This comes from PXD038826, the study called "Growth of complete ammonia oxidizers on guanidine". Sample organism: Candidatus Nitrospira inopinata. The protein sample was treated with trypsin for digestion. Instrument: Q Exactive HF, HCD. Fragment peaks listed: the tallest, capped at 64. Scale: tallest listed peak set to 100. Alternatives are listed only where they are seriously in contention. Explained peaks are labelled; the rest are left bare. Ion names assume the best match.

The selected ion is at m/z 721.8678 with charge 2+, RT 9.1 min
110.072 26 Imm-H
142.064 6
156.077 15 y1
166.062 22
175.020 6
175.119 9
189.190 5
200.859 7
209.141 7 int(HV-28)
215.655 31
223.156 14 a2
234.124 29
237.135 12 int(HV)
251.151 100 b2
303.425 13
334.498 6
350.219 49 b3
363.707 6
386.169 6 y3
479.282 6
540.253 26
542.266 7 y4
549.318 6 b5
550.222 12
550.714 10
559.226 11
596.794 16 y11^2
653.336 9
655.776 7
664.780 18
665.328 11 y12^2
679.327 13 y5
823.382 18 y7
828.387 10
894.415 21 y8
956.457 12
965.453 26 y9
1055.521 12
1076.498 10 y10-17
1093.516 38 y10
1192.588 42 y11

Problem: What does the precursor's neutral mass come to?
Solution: The neutral mass is 1441.721 Da, from (m/z − 1.00728) × 2.

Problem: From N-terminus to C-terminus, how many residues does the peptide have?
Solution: It contains 13 residues.

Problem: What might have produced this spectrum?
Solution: LHVQAAGSHRTEH (0.99)

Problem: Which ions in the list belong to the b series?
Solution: b2, b3 and b5.